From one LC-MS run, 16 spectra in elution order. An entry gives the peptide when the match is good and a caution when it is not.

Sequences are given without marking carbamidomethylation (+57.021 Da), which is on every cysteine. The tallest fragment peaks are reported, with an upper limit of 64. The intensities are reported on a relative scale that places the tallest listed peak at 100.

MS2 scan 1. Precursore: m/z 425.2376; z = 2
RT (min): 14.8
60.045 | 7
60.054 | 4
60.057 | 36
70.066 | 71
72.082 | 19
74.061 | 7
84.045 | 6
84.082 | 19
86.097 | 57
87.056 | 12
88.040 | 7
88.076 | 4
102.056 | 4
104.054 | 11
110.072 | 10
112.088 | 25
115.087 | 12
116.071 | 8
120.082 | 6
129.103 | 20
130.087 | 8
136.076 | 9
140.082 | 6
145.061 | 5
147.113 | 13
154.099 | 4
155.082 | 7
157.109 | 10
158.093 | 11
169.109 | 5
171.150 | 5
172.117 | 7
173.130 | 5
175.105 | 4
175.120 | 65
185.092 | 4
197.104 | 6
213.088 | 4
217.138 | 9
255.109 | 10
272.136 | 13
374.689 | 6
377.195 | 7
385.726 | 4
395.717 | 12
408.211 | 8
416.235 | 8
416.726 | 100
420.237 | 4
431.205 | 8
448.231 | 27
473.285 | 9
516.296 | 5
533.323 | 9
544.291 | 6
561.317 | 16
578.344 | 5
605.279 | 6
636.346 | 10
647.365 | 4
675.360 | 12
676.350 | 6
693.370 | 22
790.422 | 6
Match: RGYALNR
Confidence in the match: 0.99
Close rivals: none in contention
Peaks accounted for: y1 (175.120), y4 (473.285), y5 (636.346), y6 (693.370), b3 (377.195), b4 (448.231), b5 (561.317), b6 (675.360), y1-18 (157.109), y1-17 (158.093), y2-17 (272.136), y6-17 (676.350), b2-17 (197.104), b4-17 (431.205), b5-17 (544.291), a4 (420.237), a5 (533.323), a6 (647.365), precursor-18^2 (416.235), precursor-17^2 (416.726), Imm-L/I (86.097), Imm-N (87.056), Imm-R-17 (112.088), Imm-Y (136.076)

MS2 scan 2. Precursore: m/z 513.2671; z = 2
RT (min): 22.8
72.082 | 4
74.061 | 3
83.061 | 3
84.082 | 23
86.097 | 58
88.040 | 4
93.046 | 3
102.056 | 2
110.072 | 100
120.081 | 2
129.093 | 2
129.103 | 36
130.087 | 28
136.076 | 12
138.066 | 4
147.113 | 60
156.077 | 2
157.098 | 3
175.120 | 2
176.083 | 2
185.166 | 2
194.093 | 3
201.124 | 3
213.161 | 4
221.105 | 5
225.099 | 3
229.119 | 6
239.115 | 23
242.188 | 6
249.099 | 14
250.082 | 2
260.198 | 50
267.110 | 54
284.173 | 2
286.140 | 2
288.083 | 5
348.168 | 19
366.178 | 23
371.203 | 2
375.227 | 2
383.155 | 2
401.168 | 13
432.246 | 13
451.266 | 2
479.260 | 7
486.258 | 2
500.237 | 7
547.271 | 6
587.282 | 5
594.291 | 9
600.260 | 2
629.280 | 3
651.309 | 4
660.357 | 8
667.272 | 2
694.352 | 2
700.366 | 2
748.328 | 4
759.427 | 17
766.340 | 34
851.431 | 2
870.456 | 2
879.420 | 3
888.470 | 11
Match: HEVLDGDIK
Confidence in the match: 0.99
Close rivals: none in contention
Peaks accounted for: y1 (147.113), y2 (260.198), y3 (375.227), y4 (432.246), y5 (547.271), y6 (660.357), y7 (759.427), y8 (888.470), b2 (267.110), b3 (366.178), b4 (479.260), b5 (594.291), b6 (651.309), b7 (766.340), b8 (879.420), y1-18 (129.103), y1-17 (130.087), y2-18 (242.188), y8-18 (870.456), b2-18 (249.099), b3-18 (348.168), b7-18 (748.328), a2 (239.115), a4 (451.266), a8 (851.431), int(VL-28) (185.166), int(EV-28) (201.124), int(VL) (213.161), int(EV) (229.119), int(LDG) (286.140), int(DGD) (288.083), int(LDGD) (401.168), Imm-V (72.082), Imm-K-17 (84.082), Imm-L/I (86.097), Imm-D (88.040), Imm-E (102.056), Imm-H (110.072)

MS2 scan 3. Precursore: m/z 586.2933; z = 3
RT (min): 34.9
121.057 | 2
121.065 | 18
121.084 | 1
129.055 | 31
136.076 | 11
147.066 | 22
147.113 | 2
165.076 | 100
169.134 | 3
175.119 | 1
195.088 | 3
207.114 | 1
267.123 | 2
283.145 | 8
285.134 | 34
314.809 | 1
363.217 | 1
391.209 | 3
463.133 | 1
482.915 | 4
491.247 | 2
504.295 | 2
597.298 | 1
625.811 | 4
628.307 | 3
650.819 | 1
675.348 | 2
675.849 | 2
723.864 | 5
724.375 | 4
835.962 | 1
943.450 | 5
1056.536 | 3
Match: FYPVGHISLDHTNEK
Confidence in the match: 0.99
Close rivals: none in contention
Peaks accounted for: y1 (147.113), y4 (491.247), y5 (628.307), y8 (943.450), y9 (1056.536), y10^2 (597.298), y11^2 (625.811), y12^2 (675.348), y13^3 (482.915), a2 (283.145), Imm-Y (136.076), y12^2 13C (675.849)

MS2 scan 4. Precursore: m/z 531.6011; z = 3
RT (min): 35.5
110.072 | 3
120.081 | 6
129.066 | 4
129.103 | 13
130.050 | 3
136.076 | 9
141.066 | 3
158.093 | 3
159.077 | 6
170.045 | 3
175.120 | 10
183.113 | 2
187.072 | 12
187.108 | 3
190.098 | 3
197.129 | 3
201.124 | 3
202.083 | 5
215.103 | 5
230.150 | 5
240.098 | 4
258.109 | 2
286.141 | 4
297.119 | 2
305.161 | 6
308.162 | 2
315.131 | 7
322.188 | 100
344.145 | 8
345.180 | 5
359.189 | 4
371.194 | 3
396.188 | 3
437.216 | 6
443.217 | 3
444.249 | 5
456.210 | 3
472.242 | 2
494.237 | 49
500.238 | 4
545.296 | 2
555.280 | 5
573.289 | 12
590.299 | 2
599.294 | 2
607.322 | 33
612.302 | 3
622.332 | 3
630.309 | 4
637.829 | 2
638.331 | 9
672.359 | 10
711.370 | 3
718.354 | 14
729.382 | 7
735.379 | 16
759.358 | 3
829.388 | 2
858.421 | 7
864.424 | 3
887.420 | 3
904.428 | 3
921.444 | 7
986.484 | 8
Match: TKDVEVGEQLGDFR
Confidence in the match: 0.98
Close rivals: none in contention
Peaks accounted for: y1 (175.120), y2 (322.188), y3 (437.216), y4 (494.237), y5 (607.322), y6 (735.379), y7 (864.424), y8 (921.444), b2 (230.150), b3 (345.180), b4 (444.249), b5 (573.289), b6 (672.359), b7 (729.382), b8 (858.421), b9 (986.484), y1-17 (158.093), y2-17 (305.161), y5-17 (590.299), y6-17 (718.354), y6-18^2 (359.189), b5-18 (555.280), b7-18 (711.370), a5 (545.296), int(GE-28) (159.077), int(GE) (187.072), int(DV-28) (187.108), int(DV) (215.103), int(EQ-18) (240.098), int(EQ) (258.109), int(EVG) (286.141), int(GEQ-18) (297.119), int(GEQ) (315.131), int(DVE) (344.145), int(EQL) (371.194), int(DVEV) (443.217), int(KDVE) (472.242), Imm-F (120.081)

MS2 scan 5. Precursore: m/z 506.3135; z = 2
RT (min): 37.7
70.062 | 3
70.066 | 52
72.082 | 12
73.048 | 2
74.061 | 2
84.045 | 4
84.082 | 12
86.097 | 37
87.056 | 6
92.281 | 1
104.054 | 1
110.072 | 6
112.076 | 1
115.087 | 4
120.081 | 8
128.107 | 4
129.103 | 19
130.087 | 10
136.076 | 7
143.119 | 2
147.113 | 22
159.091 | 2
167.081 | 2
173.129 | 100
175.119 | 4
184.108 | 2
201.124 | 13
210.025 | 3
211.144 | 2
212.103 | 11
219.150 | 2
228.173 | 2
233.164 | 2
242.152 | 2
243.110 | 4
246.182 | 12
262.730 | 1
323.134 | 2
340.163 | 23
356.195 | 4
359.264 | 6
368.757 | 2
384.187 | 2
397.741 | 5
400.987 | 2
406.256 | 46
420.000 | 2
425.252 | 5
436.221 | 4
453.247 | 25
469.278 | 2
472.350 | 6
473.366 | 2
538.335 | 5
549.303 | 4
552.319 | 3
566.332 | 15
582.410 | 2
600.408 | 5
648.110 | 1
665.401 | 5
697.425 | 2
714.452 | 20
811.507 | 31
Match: SLPNQLIVK
Confidence in the match: 0.99
Close rivals: none in contention
Peaks accounted for: y1 (147.113), y2 (246.182), y3 (359.264), y4 (472.350), y5 (600.408), y6 (714.452), y7 (811.507), y7^2 (406.256), b2 (201.124), y1-18 (129.103), y1-17 (130.087), y2-18 (228.173), y6-17 (697.425), y7-17^2 (397.741), a2 (173.129), int(PN-28) (184.108), int(LP) (211.144), int(PN) (212.103), int(QL) (242.152), int(NQ) (243.110), int(PNQ) (340.163), int(NQL) (356.195), int(LPNQ) (453.247), int(NQLI) (469.278), int(PNQLI) (566.332), int(PNQLIV) (665.401), Imm-P (70.066), Imm-V (72.082), Imm-Q-17 (84.045), Imm-K-17 (84.082), Imm-L/I (86.097), Imm-N (87.056)

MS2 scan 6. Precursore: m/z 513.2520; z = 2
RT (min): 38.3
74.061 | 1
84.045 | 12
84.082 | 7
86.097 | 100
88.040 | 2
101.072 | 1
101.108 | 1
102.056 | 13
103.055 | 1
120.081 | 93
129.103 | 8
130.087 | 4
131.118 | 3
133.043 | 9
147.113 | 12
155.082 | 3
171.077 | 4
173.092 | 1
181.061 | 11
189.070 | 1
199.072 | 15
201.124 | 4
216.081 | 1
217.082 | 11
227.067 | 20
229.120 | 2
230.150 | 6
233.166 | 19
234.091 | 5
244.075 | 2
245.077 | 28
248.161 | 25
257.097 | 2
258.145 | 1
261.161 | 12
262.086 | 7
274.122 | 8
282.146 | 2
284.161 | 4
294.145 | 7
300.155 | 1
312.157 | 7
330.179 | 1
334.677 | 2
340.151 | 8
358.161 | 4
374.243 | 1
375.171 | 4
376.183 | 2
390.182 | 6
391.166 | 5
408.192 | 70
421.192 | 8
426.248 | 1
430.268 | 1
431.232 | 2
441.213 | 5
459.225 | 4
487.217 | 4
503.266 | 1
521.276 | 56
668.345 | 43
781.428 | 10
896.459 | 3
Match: EDLFICTK
Confidence in the match: 0.99
Close rivals: none in contention
Peaks accounted for: y1 (147.113), y2 (248.161), y3 (408.192), y4 (521.276), y5 (668.345), y5^2 (334.677), y6 (781.428), y7 (896.459), b2 (245.077), b3 (358.161), y1-18 (129.103), y1-17 (130.087), y2-18 (230.150), y3-18 (390.182), y3-17 (391.166), y4-18 (503.266), b2-18 (227.067), b3-18 (340.151), b4-18 (487.217), a1 (102.056), a2 (217.082), int(DL-28) (201.124), int(DL) (229.120), int(LF-28) (233.166), int(CT-28) (234.091), int(CT-18) (244.075), int(LF) (261.161), int(CT) (262.086), int(IC) (274.122), int(LFI) (374.243), int(ICT) (375.171), int(FIC) (421.192), Imm-T (74.061), Imm-E-18 (84.045), Imm-K-17 (84.082), Imm-L/I (86.097), Imm-D (88.040), Imm-K (101.108), Imm-F (120.081), Imm-C(cam) (133.043)

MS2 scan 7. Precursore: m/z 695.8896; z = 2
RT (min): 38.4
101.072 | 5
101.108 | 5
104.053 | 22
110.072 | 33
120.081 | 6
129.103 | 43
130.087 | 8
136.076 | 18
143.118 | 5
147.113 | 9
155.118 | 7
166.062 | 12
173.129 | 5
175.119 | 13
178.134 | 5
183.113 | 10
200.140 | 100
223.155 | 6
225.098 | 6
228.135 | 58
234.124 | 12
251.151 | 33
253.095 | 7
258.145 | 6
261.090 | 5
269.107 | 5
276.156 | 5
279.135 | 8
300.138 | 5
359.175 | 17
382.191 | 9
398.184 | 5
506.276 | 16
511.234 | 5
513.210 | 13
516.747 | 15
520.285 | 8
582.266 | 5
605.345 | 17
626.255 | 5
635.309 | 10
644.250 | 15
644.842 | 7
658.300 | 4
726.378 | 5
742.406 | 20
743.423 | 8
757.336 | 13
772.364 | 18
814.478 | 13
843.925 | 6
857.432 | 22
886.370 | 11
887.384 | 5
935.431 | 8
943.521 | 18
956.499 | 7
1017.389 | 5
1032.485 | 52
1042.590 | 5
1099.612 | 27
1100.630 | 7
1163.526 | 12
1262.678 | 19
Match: KYGVEAEVINLR
Confidence in the match: 0.90
Close rivals: none in contention
Peaks accounted for: y1 (175.119), y7 (814.478), y8 (943.521), y9 (1042.590), y10 (1099.612), y11 (1262.678), a1 (101.108), Imm-Y (136.076)

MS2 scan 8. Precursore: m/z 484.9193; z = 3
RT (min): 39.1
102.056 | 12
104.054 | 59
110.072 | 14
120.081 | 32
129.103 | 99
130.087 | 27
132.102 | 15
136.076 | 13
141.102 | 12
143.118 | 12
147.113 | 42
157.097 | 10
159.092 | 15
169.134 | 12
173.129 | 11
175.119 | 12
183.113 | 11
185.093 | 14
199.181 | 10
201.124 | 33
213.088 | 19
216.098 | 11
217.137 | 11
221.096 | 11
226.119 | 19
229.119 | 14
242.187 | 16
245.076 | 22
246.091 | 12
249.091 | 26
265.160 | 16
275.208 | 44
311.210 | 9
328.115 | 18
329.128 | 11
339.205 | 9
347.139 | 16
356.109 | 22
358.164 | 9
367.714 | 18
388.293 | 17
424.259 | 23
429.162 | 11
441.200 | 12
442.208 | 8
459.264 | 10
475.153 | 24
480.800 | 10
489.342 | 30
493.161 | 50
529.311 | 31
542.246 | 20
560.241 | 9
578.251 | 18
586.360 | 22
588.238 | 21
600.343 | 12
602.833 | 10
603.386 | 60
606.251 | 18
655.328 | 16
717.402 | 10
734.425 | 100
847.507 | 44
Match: M(+15.99)TEDILMNTLKK
Confidence in the match: 0.99
Close rivals: none in contention
Peaks accounted for: y1 (147.113), y2 (275.208), y3 (388.293), y4 (489.342), y5 (603.386), y6 (734.425), y6^2 (367.714), y7 (847.507), y7^2 (424.259), y8^2 (480.800), y10^2 (602.833), b2 (249.091), b4 (493.161), b5 (606.251), y1-18 (129.103), y1-17 (130.087), y5-17 (586.360), y6-17 (717.402), y9-18^2 (529.311), b2-64 (185.093), b4-64 (429.162), b4-18 (475.153), b5-64 (542.246), b5-18 (588.238), b6-64 (655.328), a2 (221.096), a5 (578.251), int(DI-28) (201.124), int(NT) (216.098), int(DI) (229.119), int(LK) (242.187), int(ED) (245.076), int(MN) (246.091), int(MNT-18) (329.128), int(MNT) (347.139), int(EDI) (358.164), Imm-E (102.056), Imm-M (104.054)

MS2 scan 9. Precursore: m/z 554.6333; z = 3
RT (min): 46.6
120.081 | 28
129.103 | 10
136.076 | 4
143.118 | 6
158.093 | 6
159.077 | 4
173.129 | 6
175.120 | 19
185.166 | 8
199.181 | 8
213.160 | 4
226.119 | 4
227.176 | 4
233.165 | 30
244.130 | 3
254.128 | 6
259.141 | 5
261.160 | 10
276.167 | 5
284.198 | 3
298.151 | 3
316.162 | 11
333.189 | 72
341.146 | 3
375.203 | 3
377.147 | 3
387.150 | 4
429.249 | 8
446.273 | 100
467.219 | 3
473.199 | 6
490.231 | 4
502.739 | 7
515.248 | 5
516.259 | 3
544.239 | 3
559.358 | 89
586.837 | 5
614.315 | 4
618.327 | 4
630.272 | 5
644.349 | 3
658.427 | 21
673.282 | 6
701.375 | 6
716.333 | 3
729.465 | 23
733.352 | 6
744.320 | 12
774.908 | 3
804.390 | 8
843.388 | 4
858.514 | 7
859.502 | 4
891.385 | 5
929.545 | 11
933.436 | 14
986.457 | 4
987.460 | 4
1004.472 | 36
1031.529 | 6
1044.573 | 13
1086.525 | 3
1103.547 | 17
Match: LFNDKDAEAVILGTR
Confidence in the match: 0.99
Close rivals: none in contention
Peaks accounted for: y1 (175.120), y2 (276.167), y3 (333.189), y4 (446.273), y5 (559.358), y6 (658.427), y7 (729.465), y8 (858.514), y9 (929.545), y10 (1044.573), y11^2 (586.837), y12^2 (644.349), y13^2 (701.375), y14^2 (774.908), b2 (261.160), b3 (375.203), b4 (490.231), b5 (618.327), b6 (733.352), b7 (804.390), b8 (933.436), b8^2 (467.219), b9 (1004.472), b9^2 (502.739), b10 (1103.547), y1-17 (158.093), y2-17 (259.141), y3-17 (316.162), y4-17 (429.249), b6-17 (716.333), b9-18 (986.457), a2 (233.165), int(GT) (159.077), int(VI-28) (185.166), int(IL-28) (199.181), int(VI) (213.160), int(IL) (227.176), int(DK) (244.130), int(AVI) (284.198), int(FND) (377.147), int(DAEA) (387.150), int(NDKD) (473.199), Imm-F (120.081), b9-18 13C (987.460)

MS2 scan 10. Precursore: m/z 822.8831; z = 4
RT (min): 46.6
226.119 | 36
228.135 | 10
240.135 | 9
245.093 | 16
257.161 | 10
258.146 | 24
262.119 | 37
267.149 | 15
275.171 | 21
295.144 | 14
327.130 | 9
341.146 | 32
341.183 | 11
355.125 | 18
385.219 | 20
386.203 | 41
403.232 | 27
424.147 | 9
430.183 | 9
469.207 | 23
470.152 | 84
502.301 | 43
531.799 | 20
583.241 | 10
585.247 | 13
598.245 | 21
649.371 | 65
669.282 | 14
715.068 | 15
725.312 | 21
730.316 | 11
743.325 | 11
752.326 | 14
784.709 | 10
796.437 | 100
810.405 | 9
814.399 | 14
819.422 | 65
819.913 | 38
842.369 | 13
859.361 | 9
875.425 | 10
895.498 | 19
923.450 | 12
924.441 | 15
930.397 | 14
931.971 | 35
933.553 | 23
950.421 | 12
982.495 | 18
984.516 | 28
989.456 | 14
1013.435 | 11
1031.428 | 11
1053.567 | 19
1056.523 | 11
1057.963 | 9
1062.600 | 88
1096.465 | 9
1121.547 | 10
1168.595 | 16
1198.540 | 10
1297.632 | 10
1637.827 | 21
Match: FNPNEQEATFM(+15.99)TPQPDKEDGTVFFVQQK
Confidence in the match: 0.99
Close rivals: none in contention
Peaks accounted for: y2 (275.171), y3 (403.232), y4 (502.301), y5 (649.371), y6 (796.437), y7 (895.498), y9 (1053.567), y10 (1168.595), y11 (1297.632), y14 (1637.827), y14^2 (819.422), y16^2 (931.971), y17^2 (982.495), b2 (262.119), b6 (730.316), b7 (859.361), b8 (930.397), b9 (1031.428), y2-18 (257.161), y2-17 (258.146), y3-18 (385.219), y3-17 (386.203), y14-18^2 (810.405), y16-17^2 (923.450), b2-17 (245.093), b9-18 (1013.435), int(PQ) (226.119), int(VQ) (228.135), int(FF-28) (267.149), int(FF) (295.144), int(PNE) (341.146), int(PDK) (341.183), int(PNEQ) (469.207), int(PNEQE) (598.245), int(PNEQEA) (669.282)

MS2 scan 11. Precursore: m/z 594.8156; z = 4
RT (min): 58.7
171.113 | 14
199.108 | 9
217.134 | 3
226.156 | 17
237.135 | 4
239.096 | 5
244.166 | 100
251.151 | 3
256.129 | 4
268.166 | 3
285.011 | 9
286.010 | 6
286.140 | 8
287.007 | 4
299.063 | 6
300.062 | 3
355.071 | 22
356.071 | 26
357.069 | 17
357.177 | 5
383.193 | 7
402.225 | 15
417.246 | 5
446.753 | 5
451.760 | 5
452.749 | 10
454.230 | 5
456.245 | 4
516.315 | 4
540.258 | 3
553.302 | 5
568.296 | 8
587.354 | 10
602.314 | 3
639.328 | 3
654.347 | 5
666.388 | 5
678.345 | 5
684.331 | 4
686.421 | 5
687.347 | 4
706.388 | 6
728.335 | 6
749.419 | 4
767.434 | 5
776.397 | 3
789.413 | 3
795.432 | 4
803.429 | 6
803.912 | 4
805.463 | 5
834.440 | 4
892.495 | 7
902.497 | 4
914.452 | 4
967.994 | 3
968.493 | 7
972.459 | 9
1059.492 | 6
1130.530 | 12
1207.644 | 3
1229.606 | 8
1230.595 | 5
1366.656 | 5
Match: TPGLDAVIHVASPFHFNITDPK
Confidence in the match: 0.90
Close rivals: none in contention
Peaks accounted for: y2 (244.166), y7 (834.440), y12^2 (687.347), b2 (199.108), b3 (256.129), b7 (654.347), b8 (767.434), b9^2 (452.749), y2-18 (226.156), y12-18^2 (678.345), b8-18 (749.419), a2 (171.113), int(PGL) (268.166), int(GLD) (286.140), int(GLDA) (357.177), int(PGLD) (383.193), int(PGLDA) (454.230), int(PGLDAV) (553.302)

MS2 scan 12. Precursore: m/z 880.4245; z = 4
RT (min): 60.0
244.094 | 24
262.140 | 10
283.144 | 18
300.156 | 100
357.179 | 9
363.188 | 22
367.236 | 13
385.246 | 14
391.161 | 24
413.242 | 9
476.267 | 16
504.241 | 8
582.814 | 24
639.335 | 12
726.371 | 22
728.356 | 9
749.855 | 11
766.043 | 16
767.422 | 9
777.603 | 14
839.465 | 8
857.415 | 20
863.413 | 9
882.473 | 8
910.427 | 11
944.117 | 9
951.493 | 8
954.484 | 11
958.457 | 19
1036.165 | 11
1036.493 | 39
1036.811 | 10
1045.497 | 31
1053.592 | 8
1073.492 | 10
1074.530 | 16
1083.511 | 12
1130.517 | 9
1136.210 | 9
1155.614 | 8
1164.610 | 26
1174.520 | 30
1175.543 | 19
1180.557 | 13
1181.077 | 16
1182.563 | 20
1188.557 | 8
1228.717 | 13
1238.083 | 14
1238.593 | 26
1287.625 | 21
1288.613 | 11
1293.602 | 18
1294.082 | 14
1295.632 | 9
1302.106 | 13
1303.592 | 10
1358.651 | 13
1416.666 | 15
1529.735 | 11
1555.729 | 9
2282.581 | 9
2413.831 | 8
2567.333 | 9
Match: LDALFDQLQDTNDEKDKLELESTMSYLTDK
Confidence in the match: 0.99
Close rivals: none in contention
Peaks accounted for: y2 (262.140), y3 (363.188), y4 (476.267), y5 (639.335), y6 (726.371), y7 (857.415), y8 (958.457), y9 (1045.497), y10 (1174.520), y11 (1287.625), y12 (1416.666), y13 (1529.735), y20^2 (1180.557), y21^2 (1238.083), y22^2 (1302.106), y23^2 (1358.651), y26^3 (1036.165), b3 (300.156), b4 (413.242), y22-17^2 (1293.602), a4 (385.246), int(DQ) (244.094), int(DQL) (357.179), int(FDQ) (391.161), y26^3 13C (1036.493), y21^2 13C (1238.593)

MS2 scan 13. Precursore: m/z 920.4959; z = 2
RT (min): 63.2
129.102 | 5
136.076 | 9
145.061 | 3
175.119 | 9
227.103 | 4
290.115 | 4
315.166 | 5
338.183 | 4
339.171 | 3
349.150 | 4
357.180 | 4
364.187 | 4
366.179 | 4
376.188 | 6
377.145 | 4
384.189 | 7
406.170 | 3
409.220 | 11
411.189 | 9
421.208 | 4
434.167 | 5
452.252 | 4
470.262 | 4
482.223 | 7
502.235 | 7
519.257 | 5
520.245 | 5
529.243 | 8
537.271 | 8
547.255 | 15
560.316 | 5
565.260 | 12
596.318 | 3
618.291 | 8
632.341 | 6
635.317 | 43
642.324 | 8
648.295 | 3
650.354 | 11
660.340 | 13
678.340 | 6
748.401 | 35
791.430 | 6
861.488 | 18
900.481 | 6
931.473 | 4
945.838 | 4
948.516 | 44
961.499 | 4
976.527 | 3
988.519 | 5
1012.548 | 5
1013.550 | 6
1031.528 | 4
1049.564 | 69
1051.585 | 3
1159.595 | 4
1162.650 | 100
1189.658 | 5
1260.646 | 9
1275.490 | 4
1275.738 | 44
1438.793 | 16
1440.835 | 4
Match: LGSGSYILTSILPEAYR
Confidence in the match: 0.99
Close rivals: none in contention
Peaks accounted for: y1 (175.119), y2 (338.183), y3 (409.220), y5 (635.317), y6 (748.401), y7 (861.488), y8 (948.516), y9 (1049.564), y10 (1162.650), y11 (1275.738), y12 (1438.793), b4 (315.166), b6 (565.260), b7 (678.340), b8 (791.430), y4-18 (520.245), y5-17 (618.291), b5-18 (384.189), b6-18 (547.255), b7-18 (660.340), b10-18 (961.499), a6 (537.271), a7 (650.354), int(GS) (145.061), int(PE) (227.103), int(SYI) (364.187), int(GSYI) (421.208), Imm-Y (136.076)

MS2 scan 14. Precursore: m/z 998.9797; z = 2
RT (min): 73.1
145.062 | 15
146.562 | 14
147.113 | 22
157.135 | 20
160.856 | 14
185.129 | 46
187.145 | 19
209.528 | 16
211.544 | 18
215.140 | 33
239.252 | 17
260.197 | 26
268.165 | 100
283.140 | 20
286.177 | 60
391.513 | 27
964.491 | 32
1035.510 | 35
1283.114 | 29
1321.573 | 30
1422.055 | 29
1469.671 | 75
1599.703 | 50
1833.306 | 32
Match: LATLEGDDFAEEMMAIIK
Confidence in the match: 0.90
Close rivals: none in contention
Peaks accounted for: y1 (147.113), y2 (260.197), y8 (964.491), y13 (1469.671), b2 (185.129), b3 (286.177), b3-18 (268.165), a2 (157.135), int(TL-28) (187.145), int(TL) (215.140)

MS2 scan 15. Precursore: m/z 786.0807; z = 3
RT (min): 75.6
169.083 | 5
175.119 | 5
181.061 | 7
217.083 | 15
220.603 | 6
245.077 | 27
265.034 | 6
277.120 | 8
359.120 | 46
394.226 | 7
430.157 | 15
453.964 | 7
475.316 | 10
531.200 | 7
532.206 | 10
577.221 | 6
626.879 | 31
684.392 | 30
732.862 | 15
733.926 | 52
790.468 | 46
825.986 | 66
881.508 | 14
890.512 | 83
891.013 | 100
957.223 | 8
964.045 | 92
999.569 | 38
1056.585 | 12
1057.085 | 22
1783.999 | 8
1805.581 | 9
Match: DENAFEALVDVIVRPAAGVGGTR
Confidence in the match: 0.90
Close rivals: none in contention
Peaks accounted for: y1 (175.119), y13^2 (626.879), y14^2 (684.392), y15^2 (733.926), y16^2 (790.468), y17^2 (825.986), y18^2 (890.512), y19^2 (964.045), y20^2 (999.569), y21^2 (1056.585), b2 (245.077), b3 (359.120), b4 (430.157), b5 (577.221), y18-18^2 (881.508), a2 (217.083), int(FE) (277.120), y18^2 13C (891.013), y21^2 13C (1057.085)

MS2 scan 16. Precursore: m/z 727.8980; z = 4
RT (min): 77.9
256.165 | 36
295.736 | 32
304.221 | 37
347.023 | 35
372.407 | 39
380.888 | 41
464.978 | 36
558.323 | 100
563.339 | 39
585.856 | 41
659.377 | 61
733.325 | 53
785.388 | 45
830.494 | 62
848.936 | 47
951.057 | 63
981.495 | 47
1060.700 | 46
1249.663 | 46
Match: TAYYSFYLPVALALHQLNLATPSNLK
Confidence in the match: 0.60
Close rivals: none in contention
Peaks accounted for: y5 (558.323), y6 (659.377), b6 (733.325), int(ALA) (256.165)

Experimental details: Origin (species): Fusarium graminearum. Sample details: extract: stress granule-enriched fraction. Digested with trypsin. MS instrument: Q Exactive.